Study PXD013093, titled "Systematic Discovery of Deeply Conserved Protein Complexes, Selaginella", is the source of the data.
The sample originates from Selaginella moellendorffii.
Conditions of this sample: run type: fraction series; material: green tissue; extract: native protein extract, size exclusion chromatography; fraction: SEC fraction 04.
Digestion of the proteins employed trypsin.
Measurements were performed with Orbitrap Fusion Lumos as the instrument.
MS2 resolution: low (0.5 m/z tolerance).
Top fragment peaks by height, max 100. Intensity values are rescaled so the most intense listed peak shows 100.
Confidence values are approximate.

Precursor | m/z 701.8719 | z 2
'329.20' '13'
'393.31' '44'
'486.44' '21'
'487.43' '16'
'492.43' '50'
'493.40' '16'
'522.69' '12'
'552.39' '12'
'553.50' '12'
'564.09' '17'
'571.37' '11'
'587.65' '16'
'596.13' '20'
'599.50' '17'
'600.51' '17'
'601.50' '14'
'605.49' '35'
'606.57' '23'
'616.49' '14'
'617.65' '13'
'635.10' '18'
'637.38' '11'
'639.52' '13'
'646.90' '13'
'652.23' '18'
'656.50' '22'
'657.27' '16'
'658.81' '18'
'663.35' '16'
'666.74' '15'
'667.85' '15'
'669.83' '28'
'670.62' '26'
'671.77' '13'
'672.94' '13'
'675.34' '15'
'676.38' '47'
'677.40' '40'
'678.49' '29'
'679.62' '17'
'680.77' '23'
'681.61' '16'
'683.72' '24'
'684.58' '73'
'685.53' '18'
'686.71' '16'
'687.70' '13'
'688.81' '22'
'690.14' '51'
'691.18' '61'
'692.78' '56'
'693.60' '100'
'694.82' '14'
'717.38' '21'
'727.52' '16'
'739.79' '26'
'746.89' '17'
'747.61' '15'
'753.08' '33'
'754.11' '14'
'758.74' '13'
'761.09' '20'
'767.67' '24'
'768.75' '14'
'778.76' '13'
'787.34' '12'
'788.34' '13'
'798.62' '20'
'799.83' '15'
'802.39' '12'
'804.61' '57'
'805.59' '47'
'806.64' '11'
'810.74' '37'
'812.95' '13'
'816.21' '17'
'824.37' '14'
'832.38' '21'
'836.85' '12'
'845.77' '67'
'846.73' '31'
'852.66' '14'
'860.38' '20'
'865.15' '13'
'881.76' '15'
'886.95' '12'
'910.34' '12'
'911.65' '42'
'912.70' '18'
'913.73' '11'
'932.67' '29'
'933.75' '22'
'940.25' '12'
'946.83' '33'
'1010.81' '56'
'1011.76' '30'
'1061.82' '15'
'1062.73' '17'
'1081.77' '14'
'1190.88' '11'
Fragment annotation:
y3+ 393.31
y4+ 492.43
y5+ 605.49
y6+ 676.38
y7+ 747.61
y8+ 804.61
y9+ 932.67
y10+ 1061.82
y11++ 596.13
b5+ 599.50
b6+ 656.50
b7+ 727.52
b8+ 798.62
b9+ 911.65
b10+ 1010.81
b11+ 1081.77
precursor-H2O++ 692.78
y4+ isotope 493.40
b9+ isotope 912.70
y9+ isotope 933.75
b10+ isotope 1011.76
Best candidate: VLEEQGAALVAM(ox)R, probability 99%
Modifications: oxidation on M12
Monoisotopic mass: 1401.7286 Da
Precursor error: +0.5 ppm
Intensity explained: 28%
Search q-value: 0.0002
Stretches of unproven order: V1-L2, M12-R13